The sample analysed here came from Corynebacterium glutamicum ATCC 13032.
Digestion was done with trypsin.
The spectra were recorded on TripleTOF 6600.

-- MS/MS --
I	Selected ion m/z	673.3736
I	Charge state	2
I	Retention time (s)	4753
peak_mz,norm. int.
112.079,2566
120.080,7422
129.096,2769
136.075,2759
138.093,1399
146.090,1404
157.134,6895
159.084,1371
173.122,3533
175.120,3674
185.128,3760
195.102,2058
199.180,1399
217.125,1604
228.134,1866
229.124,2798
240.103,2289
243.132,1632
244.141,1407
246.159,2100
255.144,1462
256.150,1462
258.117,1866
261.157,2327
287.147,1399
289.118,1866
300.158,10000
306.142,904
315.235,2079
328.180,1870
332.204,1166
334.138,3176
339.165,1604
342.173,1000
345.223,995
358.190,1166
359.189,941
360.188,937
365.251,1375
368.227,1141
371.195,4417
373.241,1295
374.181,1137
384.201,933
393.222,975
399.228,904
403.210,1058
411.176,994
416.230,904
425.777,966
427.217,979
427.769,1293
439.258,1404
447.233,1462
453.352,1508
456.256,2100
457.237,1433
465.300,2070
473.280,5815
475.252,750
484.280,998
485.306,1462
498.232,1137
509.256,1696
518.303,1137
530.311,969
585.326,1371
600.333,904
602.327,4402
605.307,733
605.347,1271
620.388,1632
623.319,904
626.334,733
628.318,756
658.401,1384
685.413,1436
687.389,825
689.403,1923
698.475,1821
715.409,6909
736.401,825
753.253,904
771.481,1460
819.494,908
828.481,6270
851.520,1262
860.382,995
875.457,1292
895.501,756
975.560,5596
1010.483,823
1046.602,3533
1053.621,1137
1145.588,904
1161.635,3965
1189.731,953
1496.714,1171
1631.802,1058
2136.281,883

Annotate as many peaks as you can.
175.120 y1 +R, 246.159 y2 +A, 345.223 y3 +V, 473.280 y4 +Q, 602.327 y5 +E, 715.409 y6 +L, 828.481 y7 +L, 975.560 y8 +F, 1046.602 y9 +A, 1161.635 y10 +D, 185.128 b2 +AL, 300.158 b3 +D, 371.195 b4 +A, 456.256 y4-NH3, 157.134 a2, 334.138 int DAF, 484.280 int LLEQ, 120.080 imm(F)

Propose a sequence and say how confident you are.
ALDAFLLEQVAR
Reliability: 99%
Alternatives: none close

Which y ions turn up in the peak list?
y1, y2, y3, y4, y5, y6, y7, y8, y9 and y10.

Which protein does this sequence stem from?
Isocitrate dehydrogenase [NADP] (icd, P50216), residues 229 to 240.

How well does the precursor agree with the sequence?
m/z (calc) = 673.3774; error = -5.6 ppm.